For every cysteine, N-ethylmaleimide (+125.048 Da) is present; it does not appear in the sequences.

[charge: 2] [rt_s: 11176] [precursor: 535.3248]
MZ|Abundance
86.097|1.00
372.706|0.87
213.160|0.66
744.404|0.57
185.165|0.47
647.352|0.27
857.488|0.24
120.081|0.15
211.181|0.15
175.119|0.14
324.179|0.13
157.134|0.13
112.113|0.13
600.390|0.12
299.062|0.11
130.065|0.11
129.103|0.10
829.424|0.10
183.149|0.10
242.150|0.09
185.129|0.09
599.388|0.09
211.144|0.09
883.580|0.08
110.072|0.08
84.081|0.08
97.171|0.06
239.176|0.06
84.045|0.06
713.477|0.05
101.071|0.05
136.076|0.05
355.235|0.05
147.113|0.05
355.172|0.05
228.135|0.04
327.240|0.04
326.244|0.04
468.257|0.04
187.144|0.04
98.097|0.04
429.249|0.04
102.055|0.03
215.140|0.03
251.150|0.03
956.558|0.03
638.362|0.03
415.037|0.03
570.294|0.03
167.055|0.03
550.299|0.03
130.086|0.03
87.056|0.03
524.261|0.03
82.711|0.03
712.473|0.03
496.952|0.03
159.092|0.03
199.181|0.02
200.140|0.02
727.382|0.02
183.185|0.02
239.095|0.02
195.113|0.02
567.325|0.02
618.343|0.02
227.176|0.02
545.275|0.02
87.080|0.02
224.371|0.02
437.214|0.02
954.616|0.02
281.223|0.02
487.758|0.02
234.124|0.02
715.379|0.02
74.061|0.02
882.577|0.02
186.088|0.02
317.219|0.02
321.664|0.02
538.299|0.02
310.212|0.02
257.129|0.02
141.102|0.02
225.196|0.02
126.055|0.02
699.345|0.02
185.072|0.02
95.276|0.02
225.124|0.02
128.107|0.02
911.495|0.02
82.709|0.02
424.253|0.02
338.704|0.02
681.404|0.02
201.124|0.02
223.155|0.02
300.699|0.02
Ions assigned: 175.119 y1 +R; 437.214 y3 +FD; 550.299 y4 +I; 647.352 y5 +P; 324.179 y5++; 744.404 y6 +P; 372.706 y6++; 857.488 y7 +L; 429.249 y7++; 956.558 y8 +V; 213.160 b2 +IV; 326.244 b3 +L; 727.382 y6-NH3; 185.165 a2; 183.149 int(LP-CO); 195.113 int(PP); 211.144 int(LP); 310.212 int(VLP); 570.294 int(PPIFD); 86.097 imm. L/I; 120.081 imm. F
Candidate: IVLPPIFDR (very high, 99%)
Modified residues: none; Calculated monoisotopic mass: 1068.6332 Da; Precursor mass error: +1.8 ppm; Share of listed intensity explained: 60%; Backbone bonds with an ion: 7 of 8; Protein: Uncharacterized protein, isoform A (Dmel\CG8034, Q9VWJ1); Observed mass: 1068.635 Da; Order not fixed by the main ion series: F7-D8
Likely also present: LAGLLPILTR (2+, m/z 533.85): 185.129 b2; 242.150 b3; 355.235 b4; 599.388 y5; 712.473 y6; 882.577 y8

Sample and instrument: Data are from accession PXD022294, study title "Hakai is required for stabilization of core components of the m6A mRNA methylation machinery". The sample originates from Drosophila melanogaster. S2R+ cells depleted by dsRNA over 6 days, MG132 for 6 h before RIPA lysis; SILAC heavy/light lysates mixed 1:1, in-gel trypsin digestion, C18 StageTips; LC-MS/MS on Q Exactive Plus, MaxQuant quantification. Sample conditions: strain: S2R+; material: cells; genotype: control knockdown (lacZ dsRNA). Protein cleavage by trypsin. The mass spectrometer used was Q Exactive Plus, with HCD as the fragmentation method.